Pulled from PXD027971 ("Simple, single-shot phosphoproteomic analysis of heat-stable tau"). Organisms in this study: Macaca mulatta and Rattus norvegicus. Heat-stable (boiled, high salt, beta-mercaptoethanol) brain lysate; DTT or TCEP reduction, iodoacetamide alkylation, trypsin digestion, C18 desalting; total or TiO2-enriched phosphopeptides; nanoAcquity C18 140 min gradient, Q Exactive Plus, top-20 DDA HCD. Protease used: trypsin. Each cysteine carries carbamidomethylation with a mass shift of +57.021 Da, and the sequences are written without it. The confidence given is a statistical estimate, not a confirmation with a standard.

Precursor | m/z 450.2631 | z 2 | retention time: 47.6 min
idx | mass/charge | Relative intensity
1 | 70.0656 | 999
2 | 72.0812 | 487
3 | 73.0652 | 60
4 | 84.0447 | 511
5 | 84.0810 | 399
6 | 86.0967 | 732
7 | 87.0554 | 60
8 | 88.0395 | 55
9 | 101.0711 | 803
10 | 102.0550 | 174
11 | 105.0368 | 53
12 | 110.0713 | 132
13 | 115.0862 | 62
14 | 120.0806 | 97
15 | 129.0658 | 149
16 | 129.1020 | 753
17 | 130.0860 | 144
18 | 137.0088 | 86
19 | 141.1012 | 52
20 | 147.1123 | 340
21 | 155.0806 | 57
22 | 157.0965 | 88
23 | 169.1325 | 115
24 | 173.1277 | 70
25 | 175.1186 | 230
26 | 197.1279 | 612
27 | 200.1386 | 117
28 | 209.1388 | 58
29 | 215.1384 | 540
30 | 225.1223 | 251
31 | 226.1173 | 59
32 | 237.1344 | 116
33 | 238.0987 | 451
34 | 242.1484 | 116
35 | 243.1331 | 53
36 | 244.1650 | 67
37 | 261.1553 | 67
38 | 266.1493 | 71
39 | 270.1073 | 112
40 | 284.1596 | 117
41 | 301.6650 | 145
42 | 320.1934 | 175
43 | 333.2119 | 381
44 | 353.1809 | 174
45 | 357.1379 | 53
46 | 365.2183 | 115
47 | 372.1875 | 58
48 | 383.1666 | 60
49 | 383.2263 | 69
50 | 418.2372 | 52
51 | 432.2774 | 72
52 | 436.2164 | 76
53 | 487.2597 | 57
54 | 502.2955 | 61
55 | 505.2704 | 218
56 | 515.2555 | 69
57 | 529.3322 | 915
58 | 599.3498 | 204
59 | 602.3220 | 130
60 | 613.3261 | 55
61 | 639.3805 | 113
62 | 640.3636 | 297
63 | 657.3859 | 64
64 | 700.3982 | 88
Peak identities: 147.1123 -> y1; 333.2119 -> y3; 432.2774 -> y4; 529.3322 -> y5; 657.3859 -> y6; 243.1331 -> b2; 129.1020 -> y1-H2O; 130.0860 -> y1-NH3; 639.3805 -> y6-H2O; 640.3636 -> y6-NH3; 320.1934 -> y6-H2O(2+); 225.1223 -> b2-H2O; 353.1809 -> b3-H2O; 102.0550 -> a1; 215.1384 -> a2; 169.1325 -> internal PV-CO; 197.1279 -> internal PV; 226.1173 -> internal QP; 242.1484 -> internal IQ; 266.1493 -> internal PVS-H2O; 284.1596 -> internal PVS; 383.2263 -> internal PVSV; 70.0656 -> imm(P); 72.0812 -> imm(V); 84.0447 -> imm(E-H2O); 84.0810 -> imm(K-NH3); 86.0967 -> imm(L/I); 101.0711 -> imm(Q)
Proposed sequence: EIQPVSVK [0.99]
Modifications: none; Molecular formula: C40H70N10O13; Calculated monoisotopic mass: 898.5124 Da; Error: -0.8 ppm; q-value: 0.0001; Measured neutral mass: 898.512 Da